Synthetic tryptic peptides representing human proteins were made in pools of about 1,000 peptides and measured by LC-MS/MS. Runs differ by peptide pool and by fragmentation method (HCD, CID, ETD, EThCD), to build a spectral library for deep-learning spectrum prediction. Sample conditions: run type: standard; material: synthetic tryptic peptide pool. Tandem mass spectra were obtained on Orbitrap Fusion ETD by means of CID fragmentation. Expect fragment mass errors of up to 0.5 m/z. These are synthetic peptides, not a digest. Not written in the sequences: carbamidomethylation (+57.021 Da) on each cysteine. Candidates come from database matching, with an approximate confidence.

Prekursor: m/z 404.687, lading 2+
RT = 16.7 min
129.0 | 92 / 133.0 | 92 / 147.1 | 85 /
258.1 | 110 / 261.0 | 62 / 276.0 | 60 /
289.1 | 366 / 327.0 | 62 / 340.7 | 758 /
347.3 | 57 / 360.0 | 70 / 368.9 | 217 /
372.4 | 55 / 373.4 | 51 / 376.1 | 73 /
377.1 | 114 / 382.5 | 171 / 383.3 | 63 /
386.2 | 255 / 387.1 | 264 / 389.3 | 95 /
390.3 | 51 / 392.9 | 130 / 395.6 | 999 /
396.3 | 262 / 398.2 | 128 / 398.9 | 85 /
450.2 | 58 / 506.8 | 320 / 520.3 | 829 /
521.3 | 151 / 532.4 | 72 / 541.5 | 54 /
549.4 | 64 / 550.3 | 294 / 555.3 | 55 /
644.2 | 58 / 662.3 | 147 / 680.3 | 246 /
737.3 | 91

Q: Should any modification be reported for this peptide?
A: Nope.

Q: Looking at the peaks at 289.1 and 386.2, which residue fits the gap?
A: The residue matching the gap of 97.1 is proline (P), residue mass 97.1.

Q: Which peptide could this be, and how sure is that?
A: AGCPFEK
Conf.: 0.99

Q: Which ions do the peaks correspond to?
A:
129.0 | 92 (b2) / 133.0 | 92 (unassigned) / 147.1 | 85 (y1) /
258.1 | 110 (y2-H2O) / 261.0 | 62 (a3) / 276.0 | 60 (y2) /
289.1 | 366 (b3) / 327.0 | 62 (unassigned) / 340.7 | 758 (y5++) /
347.3 | 57 (unassigned) / 360.0 | 70 (unassigned) / 368.9 | 217 (unassigned) /
372.4 | 55 (unassigned) / 373.4 | 51 (unassigned) / 376.1 | 73 (unassigned) /
377.1 | 114 (unassigned) / 382.5 | 171 (unassigned) / 383.3 | 63 (unassigned) /
386.2 | 255 (b4) / 387.1 | 264 (unassigned) / 389.3 | 95 (unassigned) /
390.3 | 51 (unassigned) / 392.9 | 130 (unassigned) / 395.6 | 999 (precursor-H2O++) /
396.3 | 262 (unassigned) / 398.2 | 128 (unassigned) / 398.9 | 85 (unassigned) /
450.2 | 58 (unassigned) / 506.8 | 320 (unassigned) / 520.3 | 829 (y4) /
521.3 | 151 (y4 13C) / 532.4 | 72 (unassigned) / 541.5 | 54 (unassigned) /
549.4 | 64 (unassigned) / 550.3 | 294 (unassigned) / 555.3 | 55 (unassigned) /
644.2 | 58 (b6-H2O) / 662.3 | 147 (b6) / 680.3 | 246 (y5) /
737.3 | 91 (y6)

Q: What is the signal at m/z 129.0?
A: The annotation at m/z 129.0 is b2, which stands for the first 2 residues (AG), charge 1+.

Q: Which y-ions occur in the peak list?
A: y1, y2, y4, y5 and y6.

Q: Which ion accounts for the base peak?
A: The peak at m/z 395.6 belongs to precursor-H2O++, i.e. the whole peptide after loss of water.